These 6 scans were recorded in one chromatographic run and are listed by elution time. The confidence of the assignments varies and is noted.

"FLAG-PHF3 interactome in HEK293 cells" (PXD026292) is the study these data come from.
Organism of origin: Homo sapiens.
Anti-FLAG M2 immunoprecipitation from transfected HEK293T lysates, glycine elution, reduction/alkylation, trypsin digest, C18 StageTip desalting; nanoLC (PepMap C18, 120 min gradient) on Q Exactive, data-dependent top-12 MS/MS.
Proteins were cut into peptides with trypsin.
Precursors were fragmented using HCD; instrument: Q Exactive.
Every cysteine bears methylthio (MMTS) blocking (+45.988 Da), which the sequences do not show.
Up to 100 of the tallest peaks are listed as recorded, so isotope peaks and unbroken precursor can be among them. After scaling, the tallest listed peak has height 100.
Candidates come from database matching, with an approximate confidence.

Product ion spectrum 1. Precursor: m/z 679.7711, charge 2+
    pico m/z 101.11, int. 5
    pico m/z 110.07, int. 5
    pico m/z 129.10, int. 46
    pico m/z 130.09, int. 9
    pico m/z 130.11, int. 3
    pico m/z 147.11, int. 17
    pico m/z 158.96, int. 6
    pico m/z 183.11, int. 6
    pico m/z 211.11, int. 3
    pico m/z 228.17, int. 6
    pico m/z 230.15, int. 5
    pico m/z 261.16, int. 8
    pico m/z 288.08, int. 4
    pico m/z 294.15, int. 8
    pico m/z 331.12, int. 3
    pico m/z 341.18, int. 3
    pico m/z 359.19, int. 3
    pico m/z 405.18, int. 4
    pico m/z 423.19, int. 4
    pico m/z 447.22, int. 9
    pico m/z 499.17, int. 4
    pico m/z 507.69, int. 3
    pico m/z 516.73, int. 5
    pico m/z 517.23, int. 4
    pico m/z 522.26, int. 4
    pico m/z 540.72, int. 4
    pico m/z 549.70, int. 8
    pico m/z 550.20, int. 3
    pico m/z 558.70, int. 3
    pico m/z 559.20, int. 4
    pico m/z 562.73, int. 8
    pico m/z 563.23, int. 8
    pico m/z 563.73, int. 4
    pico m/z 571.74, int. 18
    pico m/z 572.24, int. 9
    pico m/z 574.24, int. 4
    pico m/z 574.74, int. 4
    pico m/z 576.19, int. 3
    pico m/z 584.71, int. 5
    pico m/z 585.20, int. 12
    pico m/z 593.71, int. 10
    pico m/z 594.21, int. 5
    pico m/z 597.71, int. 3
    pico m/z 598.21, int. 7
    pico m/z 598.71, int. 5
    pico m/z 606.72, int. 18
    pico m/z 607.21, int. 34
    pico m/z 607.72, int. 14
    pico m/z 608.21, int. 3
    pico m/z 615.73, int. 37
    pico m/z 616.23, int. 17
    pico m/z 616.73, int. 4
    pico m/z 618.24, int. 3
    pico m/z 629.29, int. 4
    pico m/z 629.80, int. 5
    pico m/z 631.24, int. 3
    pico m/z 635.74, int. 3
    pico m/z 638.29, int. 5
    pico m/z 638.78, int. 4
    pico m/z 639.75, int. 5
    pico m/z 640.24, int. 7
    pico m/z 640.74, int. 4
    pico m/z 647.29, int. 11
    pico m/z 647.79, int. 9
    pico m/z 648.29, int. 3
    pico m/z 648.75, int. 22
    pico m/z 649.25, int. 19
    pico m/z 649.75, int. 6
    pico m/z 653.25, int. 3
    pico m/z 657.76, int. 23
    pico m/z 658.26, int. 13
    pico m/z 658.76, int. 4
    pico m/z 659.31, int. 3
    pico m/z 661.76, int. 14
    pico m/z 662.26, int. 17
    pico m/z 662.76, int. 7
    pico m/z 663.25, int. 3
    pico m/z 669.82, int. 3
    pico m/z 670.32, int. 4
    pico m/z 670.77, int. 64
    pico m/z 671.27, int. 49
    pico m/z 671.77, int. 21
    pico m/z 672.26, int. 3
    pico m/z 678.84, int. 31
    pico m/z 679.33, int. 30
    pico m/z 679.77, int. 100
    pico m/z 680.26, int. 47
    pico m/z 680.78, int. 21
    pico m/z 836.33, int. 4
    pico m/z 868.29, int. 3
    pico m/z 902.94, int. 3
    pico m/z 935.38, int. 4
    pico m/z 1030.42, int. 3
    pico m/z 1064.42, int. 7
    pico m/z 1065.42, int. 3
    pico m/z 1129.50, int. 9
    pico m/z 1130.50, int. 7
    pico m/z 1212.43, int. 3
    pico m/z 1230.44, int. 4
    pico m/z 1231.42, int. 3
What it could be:
1. TDNVEVTDGENK with a calcium ion in place of two protons (+37.947 Da) (unlocalised) [0.90]
Explained peaks: 679.77 is prec 2+ | 670.77 is prec-H2O 2+ | 671.27 is prec-H2O 2+ iso1 | 129.10 is y1-H2O | 671.77 is prec-H2O 2+ iso2 | 571.74 is y10 2+ | 147.11 is y1 | 447.22 is y4 | 572.24 is y10 2+ iso1 | 130.09 is y1-NH3 | 562.73 is y10-H2O 2+ | 261.16 is y2 | 101.11 is Imm-K | 1212.43 is b11 | 331.12 is b3 | 130.11 is y1-H2O iso1

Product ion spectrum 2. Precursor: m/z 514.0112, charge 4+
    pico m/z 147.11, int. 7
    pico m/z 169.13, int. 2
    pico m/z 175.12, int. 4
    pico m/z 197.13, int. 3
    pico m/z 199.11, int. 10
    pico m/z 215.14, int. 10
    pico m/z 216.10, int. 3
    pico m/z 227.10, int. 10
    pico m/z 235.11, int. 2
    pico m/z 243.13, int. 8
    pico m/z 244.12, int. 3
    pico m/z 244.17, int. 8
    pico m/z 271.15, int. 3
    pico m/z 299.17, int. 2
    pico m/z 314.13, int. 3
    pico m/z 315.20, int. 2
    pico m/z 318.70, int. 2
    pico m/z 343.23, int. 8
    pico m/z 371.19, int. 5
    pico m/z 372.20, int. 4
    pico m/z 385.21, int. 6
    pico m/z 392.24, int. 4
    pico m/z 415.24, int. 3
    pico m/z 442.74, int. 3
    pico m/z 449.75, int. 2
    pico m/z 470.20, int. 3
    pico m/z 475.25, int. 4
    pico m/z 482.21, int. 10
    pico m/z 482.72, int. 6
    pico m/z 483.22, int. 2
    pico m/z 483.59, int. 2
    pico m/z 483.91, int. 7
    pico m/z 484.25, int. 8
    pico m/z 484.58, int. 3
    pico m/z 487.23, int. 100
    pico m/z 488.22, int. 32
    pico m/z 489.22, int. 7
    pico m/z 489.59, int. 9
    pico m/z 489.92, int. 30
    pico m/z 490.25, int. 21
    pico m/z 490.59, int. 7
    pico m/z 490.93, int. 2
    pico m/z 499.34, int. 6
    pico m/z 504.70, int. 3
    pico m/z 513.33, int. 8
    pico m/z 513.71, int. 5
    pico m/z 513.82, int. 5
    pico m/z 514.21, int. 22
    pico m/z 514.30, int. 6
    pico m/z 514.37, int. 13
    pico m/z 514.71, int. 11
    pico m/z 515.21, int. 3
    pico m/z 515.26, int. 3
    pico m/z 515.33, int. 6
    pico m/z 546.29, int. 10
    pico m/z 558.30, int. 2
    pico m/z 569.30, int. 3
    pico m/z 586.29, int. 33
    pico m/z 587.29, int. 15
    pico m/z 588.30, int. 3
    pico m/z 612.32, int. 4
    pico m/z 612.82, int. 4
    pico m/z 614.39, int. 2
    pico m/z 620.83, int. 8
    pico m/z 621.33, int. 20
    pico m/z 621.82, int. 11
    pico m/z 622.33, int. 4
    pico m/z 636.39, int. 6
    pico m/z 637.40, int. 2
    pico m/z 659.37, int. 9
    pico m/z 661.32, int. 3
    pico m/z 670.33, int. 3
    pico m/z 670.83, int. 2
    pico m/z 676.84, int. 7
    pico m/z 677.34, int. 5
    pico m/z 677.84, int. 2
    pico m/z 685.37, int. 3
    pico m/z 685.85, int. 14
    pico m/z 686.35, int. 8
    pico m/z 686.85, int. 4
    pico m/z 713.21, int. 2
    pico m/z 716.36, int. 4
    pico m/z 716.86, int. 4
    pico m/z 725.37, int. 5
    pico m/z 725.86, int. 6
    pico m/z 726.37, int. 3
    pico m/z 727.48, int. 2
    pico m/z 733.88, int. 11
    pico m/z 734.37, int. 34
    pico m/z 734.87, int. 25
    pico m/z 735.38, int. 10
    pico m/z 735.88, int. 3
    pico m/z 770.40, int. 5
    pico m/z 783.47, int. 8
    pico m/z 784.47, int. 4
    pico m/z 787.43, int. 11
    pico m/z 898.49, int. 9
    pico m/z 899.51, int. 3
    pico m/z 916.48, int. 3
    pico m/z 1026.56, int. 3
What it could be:
1. RNTDVPESQQN(+0.98)FHRPVK [0.98]
Bonds covered: 12 of 16; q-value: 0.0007
Explained peaks: 487.23 is b4 | 734.37 is y12 2+ | 586.29 is b5 | 489.92 is y12 3+ | 734.87 is y12 2+ iso1 | 490.25 is y12 3+ iso1 | 621.33 is y10 2+ | 685.85 is y11 2+ | 621.82 is y10 2+ iso1 | 199.11 is internal-PE-CO | 735.38 is y12 2+ iso2 | 227.10 is internal-PE | 898.49 is y7 | 686.35 is y11 2+ iso1 | 343.23 is y3 | 783.47 is y6 | 490.59 is y12 3+ iso2 | 147.11 is y1 | 676.84 is y11-H2O 2+ | 725.86 is y12-NH3 2+ | 636.39 is y5 | 499.34 is y4 | 725.37 is y12-H2O 2+ | 677.34 is y11-H2O 2+ iso1 | 622.33 is y10 2+ iso2 | 784.47 is y6 iso1 | 612.32 is y10-H2O 2+ | 392.24 is y6 2+ | 612.82 is y10-H2O 2+ iso1 | 197.13 is internal-VP | 726.37 is y12-NH3 2+ iso1 | 216.10 is internal-NT | 735.88 is y12 2+ iso3 | 470.20 is b4-NH3 | 1026.56 is y8 | 314.13 is internal-PES | 271.15 is b2 | 569.30 is y9-NH3 2+ | 244.12 is b4 2+ | 449.75 is y7 2+ | 637.40 is y5 iso1 | 677.84 is y11-H2O 2+ iso2 | 169.13 is internal-VP-CO | 318.70 is y5 2+ | 558.30 is a5 | 235.11 is b4-H2O 2+

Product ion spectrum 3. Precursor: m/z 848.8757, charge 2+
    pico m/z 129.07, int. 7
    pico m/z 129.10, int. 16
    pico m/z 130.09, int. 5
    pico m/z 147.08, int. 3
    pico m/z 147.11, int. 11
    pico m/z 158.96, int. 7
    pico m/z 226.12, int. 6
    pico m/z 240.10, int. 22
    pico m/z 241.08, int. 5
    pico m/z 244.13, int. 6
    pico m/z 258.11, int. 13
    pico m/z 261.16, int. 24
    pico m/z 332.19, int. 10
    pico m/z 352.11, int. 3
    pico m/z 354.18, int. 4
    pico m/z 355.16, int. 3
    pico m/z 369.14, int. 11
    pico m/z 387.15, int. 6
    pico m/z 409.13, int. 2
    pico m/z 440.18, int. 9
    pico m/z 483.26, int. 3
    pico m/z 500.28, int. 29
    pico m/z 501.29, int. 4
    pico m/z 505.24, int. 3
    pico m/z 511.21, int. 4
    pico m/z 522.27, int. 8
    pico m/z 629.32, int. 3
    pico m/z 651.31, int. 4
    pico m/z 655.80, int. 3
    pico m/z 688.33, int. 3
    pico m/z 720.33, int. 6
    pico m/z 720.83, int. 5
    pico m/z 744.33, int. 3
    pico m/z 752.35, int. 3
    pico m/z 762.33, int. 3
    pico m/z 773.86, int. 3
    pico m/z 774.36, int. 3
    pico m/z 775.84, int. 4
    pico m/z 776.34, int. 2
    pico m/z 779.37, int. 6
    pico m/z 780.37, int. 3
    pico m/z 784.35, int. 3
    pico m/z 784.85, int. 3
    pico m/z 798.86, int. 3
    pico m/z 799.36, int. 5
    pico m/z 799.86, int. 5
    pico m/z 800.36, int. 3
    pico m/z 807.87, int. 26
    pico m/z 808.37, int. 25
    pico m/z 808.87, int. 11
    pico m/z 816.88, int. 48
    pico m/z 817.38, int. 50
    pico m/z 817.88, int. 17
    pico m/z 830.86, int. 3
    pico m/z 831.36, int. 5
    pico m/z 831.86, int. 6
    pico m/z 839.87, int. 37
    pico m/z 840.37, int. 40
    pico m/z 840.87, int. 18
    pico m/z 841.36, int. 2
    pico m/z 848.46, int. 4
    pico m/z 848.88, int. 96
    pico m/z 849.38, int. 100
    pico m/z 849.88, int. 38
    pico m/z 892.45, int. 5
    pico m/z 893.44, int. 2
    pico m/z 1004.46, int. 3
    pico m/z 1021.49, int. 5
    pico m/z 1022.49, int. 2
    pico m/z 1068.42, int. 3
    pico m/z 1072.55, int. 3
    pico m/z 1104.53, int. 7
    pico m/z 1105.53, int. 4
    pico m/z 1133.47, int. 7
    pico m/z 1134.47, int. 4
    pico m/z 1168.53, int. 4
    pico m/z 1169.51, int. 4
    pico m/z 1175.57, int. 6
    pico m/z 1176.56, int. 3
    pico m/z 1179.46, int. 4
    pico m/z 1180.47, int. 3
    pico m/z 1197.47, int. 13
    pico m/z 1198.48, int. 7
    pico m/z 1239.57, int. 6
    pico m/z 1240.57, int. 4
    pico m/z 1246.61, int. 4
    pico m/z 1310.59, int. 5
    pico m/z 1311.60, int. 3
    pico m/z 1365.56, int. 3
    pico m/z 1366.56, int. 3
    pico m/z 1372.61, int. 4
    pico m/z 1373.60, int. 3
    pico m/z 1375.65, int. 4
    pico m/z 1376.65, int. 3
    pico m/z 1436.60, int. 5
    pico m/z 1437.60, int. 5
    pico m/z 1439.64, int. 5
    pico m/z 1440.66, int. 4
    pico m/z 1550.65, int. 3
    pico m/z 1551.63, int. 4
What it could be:
1. EQEAAM(+15.99)EIQEPAANK and a sodium ion in place of a proton (+21.982 Da), position not fixed by the fragments [0.90]
Explained peaks: 849.38 is prec 2+ iso1 | 848.88 is prec 2+ | 817.38 is prec-CH4SO 2+ iso1 | 816.88 is prec-CH4SO 2+ | 840.37 is prec-H2O 2+ iso1 | 849.88 is prec 2+ iso2 | 839.87 is prec-H2O 2+ | 500.28 is y5 | 261.16 is y2 | 240.10 is b2-H2O | 840.87 is prec-H2O 2+ iso2 | 817.88 is prec-CH4SO 2+ iso2 | 129.10 is y1-H2O | 258.11 is b2 | 1197.47 is b10 | 369.14 is b3-H2O | 147.11 is y1 | 332.19 is y3 | 440.18 is b4-H2O | 1198.48 is b10 iso1 | 1133.47 is b10-CH4SO | 1104.53 is y10-CH4SO | 720.33 is y13 2+ | 1239.57 is y11 | 387.15 is b3 | 244.13 is y2-NH3 | 1175.57 is y11-CH4SO | 1436.60 is b13 | 130.09 is y1-NH3 | 241.08 is b2-NH3 | 1310.59 is y12 | 720.83 is y13 2+ iso1 | 1021.49 is y9 | 1437.60 is b13 iso1 | 1439.64 is y13 | 501.29 is y5 iso1 | 1179.46 is b10-H2O | 511.21 is b5-H2O | 1375.65 is y13-CH4SO | 1168.53 is y10 | 775.84 is y14-NH3 2+ | 354.18 is internal-PAAN | 1105.53 is y10-CH4SO iso1 | 1240.57 is y11 iso1 | 1246.61 is y12-CH4SO | 1134.47 is b10-CH4SO iso1 | 1068.42 is b9 | 784.35 is y14 2+ | 688.33 is y13-CH4SO 2+ | 1311.60 is y12 iso1 | 655.80 is y12 2+ | 1180.47 is b10-H2O iso1 | 1376.65 is y13-CH4SO iso1 | 1366.56 is b12 iso1 | 784.85 is y14 2+ iso1 | 1365.56 is b12 | 1004.46 is y9-NH3 | 1550.65 is b14 | 355.16 is internal-QEP | 483.26 is y5-NH3 | 629.32 is y6 | 752.35 is y14-CH4SO 2+ | 841.36 is prec-H2O 2+ iso3 | 776.34 is y14-NH3 2+ iso1 | 1022.49 is y9 iso1

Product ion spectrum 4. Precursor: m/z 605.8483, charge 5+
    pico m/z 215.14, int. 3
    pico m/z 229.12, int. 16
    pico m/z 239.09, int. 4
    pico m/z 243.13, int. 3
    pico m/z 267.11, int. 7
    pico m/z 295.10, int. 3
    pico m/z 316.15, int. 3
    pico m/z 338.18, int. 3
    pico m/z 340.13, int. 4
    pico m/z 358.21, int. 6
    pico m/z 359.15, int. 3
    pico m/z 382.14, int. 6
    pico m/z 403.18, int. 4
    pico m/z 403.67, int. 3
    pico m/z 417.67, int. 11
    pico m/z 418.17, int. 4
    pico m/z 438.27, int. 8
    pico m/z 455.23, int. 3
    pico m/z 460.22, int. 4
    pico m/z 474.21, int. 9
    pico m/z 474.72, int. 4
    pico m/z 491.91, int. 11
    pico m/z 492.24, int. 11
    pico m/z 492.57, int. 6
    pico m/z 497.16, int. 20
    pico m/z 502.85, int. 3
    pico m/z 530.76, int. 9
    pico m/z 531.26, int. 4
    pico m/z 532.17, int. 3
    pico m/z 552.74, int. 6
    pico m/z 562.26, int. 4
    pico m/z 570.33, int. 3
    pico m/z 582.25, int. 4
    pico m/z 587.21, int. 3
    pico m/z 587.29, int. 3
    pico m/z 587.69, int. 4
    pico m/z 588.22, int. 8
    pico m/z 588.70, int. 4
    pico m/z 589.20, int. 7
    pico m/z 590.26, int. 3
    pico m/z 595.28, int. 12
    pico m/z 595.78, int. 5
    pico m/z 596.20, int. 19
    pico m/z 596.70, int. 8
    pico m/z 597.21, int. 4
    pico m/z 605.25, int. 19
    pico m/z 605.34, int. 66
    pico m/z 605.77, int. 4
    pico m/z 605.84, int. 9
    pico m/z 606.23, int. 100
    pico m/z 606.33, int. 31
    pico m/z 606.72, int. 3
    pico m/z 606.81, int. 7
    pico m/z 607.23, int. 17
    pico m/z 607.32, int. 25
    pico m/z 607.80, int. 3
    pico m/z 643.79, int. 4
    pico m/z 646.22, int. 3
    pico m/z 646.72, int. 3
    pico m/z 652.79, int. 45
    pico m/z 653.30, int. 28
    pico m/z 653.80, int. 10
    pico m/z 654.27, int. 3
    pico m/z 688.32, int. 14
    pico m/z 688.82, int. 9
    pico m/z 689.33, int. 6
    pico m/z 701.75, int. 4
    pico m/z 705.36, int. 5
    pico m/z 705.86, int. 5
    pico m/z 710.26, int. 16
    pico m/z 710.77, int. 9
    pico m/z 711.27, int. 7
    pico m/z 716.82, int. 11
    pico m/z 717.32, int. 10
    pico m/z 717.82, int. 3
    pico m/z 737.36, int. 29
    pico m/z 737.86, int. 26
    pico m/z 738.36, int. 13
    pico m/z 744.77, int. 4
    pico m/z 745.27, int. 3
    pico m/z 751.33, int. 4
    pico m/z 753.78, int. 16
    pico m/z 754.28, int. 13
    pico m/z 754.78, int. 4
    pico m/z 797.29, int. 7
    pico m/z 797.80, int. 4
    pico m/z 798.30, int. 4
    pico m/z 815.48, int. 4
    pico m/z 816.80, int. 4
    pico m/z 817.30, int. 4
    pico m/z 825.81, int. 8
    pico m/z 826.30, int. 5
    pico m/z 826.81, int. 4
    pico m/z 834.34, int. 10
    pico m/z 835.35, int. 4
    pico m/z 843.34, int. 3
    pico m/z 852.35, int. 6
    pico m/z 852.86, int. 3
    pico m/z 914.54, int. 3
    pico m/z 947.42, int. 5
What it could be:
1. LSHEDDHILEDAGSSDISSDAACTNPNK with a calcium ion in place of two protons (+37.947 Da); the site is not settled [0.90]
Explained peaks: 652.79 is b11 2+ | 653.30 is b11 2+ iso1 | 497.16 is internal-HEDD | 596.20 is y11 2+ | 753.78 is y14 2+ | 710.26 is y13 2+ | 229.12 is internal-DI | 688.32 is b12 2+ | 754.28 is y14 2+ iso1 | 595.28 is b10 2+ | 716.82 is b13 2+ | 417.67 is b7 2+ | 834.34 is b7 | 717.32 is b13 2+ iso1 | 653.80 is b11 2+ iso2 | 710.77 is y13 2+ iso1 | 688.82 is b12 2+ iso1 | 474.21 is b8 2+ | 530.76 is b9 2+ | 825.81 is y16 2+ | 596.70 is y11 2+ iso1 | 797.29 is y15 2+ | 711.27 is y13 2+ iso2 | 267.11 is internal-HE | 382.14 is internal-HED | 358.21 is y3 | 852.35 is b16-H2O 2+ | 595.78 is b10 2+ iso1 | 947.42 is b8 | 816.80 is y16-H2O 2+ | 754.78 is y14 2+ iso2 | 751.33 is b14-H2O 2+ | 798.30 is y15 2+ iso2 | 817.30 is y16-H2O 2+ iso1 | 701.75 is y13-NH3 2+ | 587.69 is y11-NH3 2+ | 643.79 is b11-H2O 2+ | 797.80 is y15 2+ iso1 | 418.17 is b7 2+ iso1 | 582.25 is b5 | 474.72 is b8 2+ iso1 | 403.18 is internal-SSDI | 531.26 is b9 2+ iso1 | 744.77 is y14-H2O 2+ | 852.86 is b16-H2O 2+ iso1 | 316.15 is internal-SDI | 587.21 is y11-H2O 2+ | 455.23 is y4-NH3 | 243.13 is internal-LE | 745.27 is y14-H2O 2+ iso1 | 215.14 is internal-LE-CO | 717.82 is b13 2+ iso2 | 338.18 is b3

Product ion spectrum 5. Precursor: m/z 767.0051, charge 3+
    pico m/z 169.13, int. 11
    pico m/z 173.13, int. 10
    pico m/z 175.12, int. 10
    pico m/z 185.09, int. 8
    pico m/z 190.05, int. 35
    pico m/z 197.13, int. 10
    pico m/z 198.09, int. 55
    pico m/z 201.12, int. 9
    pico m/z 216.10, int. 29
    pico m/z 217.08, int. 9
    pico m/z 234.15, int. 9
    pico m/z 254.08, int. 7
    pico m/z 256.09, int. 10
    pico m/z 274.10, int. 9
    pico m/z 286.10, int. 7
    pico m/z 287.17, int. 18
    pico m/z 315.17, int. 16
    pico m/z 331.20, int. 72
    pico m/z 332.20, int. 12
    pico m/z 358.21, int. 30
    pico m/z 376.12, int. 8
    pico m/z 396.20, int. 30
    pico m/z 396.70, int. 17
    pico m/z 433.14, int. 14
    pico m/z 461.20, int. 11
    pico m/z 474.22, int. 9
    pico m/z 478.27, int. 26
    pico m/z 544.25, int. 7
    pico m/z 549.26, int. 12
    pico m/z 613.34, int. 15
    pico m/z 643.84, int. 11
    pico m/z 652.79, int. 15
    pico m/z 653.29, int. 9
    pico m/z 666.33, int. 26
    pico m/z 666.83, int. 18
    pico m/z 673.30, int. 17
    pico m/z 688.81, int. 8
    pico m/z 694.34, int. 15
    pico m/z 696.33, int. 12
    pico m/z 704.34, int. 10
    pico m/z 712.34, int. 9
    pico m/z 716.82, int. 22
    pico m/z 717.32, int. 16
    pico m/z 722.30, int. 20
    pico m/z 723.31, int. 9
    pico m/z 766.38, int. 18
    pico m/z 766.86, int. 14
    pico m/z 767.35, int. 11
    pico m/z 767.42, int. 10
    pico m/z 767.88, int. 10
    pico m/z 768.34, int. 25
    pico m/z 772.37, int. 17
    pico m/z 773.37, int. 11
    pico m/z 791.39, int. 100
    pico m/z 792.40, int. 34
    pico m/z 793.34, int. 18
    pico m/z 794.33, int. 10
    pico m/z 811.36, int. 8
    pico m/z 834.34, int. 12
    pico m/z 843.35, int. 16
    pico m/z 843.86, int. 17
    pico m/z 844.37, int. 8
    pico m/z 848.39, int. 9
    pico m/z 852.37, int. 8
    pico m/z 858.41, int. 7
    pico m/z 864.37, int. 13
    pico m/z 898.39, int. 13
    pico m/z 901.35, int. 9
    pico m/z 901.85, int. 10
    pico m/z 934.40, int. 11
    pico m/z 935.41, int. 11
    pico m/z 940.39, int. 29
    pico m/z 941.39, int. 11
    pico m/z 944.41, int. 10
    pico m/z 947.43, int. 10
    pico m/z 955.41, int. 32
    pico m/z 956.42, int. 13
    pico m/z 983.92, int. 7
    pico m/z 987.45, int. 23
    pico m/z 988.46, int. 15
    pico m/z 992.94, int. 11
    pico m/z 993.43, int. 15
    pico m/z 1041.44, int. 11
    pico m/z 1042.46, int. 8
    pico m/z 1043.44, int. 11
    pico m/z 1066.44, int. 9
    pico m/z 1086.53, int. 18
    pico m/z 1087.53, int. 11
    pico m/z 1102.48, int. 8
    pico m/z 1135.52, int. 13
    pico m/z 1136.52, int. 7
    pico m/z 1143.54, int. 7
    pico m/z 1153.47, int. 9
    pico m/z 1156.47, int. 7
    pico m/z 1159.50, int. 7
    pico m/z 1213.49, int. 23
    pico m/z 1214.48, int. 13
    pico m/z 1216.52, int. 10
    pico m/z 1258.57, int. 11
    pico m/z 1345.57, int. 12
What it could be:
1. GSAVATSHFEVGN(+0.98)TCPSEFPSK [0.99]
Bonds covered: 13 of 21; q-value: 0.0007
Explained peaks: 791.39 is y7 | 331.20 is y3 | 198.09 is b3-H2O | 792.40 is y7 iso1 | 396.20 is y7 2+ | 940.39 is y8 | 216.10 is b3 | 478.27 is y4 | 987.45 is b10 | 1213.49 is y11 | 287.17 is a4 | 1086.53 is b11 | 396.70 is y7 2+ iso1 | 315.17 is b4 | 988.46 is b10 iso1 | 993.43 is y18 2+ iso1 | 694.34 is y6 | 1214.48 is y11 iso1 | 332.20 is y3 iso1 | 1258.57 is b13 | 1041.44 is y9 | 461.20 is internal-PSEF | 992.94 is y18 2+ | 1087.53 is b11 iso1 | 941.39 is y8 iso1 | 256.09 is internal-GN(+0.98)T-H2O | 234.15 is y2 | 274.10 is internal-GN(+0.98)T | 217.08 is internal-N(+0.98)T | 1042.46 is y19 2+ | 185.09 is internal-PS | 1143.54 is b12 | 858.41 is b9 | 983.92 is y18-H2O 2+ | 1156.47 is y10

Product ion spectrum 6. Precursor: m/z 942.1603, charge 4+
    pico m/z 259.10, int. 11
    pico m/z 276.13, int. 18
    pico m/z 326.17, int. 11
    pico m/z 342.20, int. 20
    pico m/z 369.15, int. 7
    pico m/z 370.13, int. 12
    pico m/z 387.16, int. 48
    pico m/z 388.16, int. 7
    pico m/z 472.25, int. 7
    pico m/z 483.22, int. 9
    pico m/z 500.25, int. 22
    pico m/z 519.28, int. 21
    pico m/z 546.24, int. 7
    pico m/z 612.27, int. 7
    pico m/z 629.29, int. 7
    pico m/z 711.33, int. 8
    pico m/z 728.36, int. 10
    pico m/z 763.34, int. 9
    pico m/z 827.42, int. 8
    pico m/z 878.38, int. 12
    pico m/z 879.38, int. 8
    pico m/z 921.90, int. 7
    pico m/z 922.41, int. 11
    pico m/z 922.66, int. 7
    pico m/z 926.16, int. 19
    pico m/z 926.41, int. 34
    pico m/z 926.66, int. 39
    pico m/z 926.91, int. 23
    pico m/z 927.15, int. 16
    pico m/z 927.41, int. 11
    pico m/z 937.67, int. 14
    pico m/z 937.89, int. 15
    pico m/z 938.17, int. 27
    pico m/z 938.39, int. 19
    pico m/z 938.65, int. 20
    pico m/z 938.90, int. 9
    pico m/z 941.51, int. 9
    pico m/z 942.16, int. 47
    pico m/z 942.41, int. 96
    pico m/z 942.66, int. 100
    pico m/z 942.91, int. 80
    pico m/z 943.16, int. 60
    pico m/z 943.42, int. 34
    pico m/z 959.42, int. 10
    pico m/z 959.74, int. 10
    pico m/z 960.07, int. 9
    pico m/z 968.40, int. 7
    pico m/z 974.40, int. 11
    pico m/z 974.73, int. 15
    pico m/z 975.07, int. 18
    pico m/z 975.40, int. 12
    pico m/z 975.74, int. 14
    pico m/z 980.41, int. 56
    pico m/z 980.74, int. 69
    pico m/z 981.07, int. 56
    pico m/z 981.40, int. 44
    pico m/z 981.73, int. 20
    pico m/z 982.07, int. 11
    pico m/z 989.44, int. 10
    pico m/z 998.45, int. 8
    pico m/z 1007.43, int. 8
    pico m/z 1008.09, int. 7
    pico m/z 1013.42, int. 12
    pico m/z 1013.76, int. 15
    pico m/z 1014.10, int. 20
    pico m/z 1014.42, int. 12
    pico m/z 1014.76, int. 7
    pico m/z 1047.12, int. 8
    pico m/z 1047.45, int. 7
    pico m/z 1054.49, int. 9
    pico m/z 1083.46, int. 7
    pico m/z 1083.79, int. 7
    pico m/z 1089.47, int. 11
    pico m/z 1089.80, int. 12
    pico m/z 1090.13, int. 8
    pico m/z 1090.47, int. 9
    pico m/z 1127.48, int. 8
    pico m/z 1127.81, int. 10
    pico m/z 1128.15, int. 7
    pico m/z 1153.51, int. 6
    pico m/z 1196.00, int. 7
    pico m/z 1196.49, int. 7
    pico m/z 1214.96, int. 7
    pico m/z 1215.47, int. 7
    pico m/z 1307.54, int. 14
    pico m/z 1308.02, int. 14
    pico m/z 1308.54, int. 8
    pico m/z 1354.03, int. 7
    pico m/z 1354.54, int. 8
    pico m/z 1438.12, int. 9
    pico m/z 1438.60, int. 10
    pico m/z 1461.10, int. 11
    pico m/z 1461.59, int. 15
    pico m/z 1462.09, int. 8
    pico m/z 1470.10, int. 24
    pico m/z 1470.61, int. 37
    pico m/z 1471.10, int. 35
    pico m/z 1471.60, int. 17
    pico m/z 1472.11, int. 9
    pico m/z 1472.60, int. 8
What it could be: unknown